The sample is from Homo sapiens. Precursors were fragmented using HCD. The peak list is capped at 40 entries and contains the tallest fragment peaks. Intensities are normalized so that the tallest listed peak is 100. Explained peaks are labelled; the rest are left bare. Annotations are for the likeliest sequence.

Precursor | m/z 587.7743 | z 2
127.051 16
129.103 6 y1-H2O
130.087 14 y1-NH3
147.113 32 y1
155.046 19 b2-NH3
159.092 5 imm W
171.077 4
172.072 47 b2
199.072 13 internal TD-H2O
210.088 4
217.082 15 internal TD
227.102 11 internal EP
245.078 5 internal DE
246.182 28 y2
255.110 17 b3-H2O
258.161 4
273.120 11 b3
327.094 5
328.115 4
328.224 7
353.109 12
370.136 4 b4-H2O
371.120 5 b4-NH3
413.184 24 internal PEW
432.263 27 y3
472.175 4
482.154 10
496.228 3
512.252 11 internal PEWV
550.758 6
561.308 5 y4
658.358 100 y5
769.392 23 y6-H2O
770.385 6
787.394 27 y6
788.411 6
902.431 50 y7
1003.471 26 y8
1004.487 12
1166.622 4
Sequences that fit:
1. GNTDEPEWVK - 0.99
Intensity explained: 83% | Bond coverage: 8 of 9 | Organism: Homo sapiens